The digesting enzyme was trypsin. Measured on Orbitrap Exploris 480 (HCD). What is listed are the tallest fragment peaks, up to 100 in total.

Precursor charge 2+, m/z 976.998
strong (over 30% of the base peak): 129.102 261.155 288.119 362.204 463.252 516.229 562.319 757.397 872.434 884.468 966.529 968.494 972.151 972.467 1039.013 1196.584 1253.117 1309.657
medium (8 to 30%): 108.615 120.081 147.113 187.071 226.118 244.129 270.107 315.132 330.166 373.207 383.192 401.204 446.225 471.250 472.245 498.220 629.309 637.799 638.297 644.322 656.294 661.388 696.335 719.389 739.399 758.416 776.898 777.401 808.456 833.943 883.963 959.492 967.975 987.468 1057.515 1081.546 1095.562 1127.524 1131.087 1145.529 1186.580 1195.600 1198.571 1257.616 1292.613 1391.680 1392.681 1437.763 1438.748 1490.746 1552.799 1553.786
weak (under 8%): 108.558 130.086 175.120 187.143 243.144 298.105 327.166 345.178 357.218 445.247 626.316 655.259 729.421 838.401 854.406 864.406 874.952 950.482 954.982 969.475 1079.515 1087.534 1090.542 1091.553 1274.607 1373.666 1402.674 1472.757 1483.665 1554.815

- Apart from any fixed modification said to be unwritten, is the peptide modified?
  No.

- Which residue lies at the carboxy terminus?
  Lysine [K].

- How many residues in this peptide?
  It has 18 residues.

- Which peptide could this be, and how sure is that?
  ADTLDKLDDGTFVVTTNK
Confidence in the match: confident, 99%

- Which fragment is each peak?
  imm(F) at 120.08, y1-H2O at 129.10, y1-NH3 at 130.09, y1 at 147.11, b2 at 187.07, y2-H2O at 243.14, y2-NH3 at 244.13, y2 at 261.16, b3-H2O at 270.11, b3 at 288.12, DTL internal at 330.17, y3-NH3 at 345.18, y3 at 362.20, a4 at 373.21, b4-H2O at 383.19, b4 at 401.20, y4-H2O at 445.25, y4-NH3 at 446.23, y4 at 463.25, b5-H2O at 498.22, b5 at 516.23, y5 at 562.32, b6-H2O at 626.32, b12-H2O 2+ at 637.80, b12-NH3 2+ at 638.30, b6 at 644.32, y6 at 661.39, b13 2+ at 696.34, y13 2+ at 719.39, b7-H2O at 739.40, b7 at 757.40, y14 2+ at 776.90, y14 2+ 13C at 777.40, y7 at 808.46, b16-NH3 2+ at 838.40, b8 at 872.43, y16-H2O 2+ at 874.95, y16 2+ at 883.96, y16 2+ 13C at 884.47, y9 at 966.53, p-H2O 2+ at 967.98, p-NH3 2+ at 968.49, b9 at 987.47, y10 at 1081.55, b11-H2O at 1127.52, b11 at 1145.53, y11 at 1196.58, b12-H2O at 1274.61, b12 at 1292.61, y12 at 1309.66, b13-H2O at 1373.67, b13 at 1391.68, b13 13C at 1392.68, y13 at 1437.76, b14 at 1490.75, y14 at 1552.80

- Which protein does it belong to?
  Ferredoxin--NADP reductase (Celly_1975, F0RD96, Cellulophaga lytica), residues 86 to 103.

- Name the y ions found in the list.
  y1, y2, y3, y4, y5, y6, y7, y9, y10, y11, y12, y13, y14 and y16.

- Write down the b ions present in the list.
  b2, b3, b4, b5, b6, b7, b8, b9, b11, b12, b13 and b14.

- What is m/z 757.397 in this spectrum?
  The peak at m/z 757.397 is the ion b7, which here means the first 7 residues (ADTLDKL), charge 1+.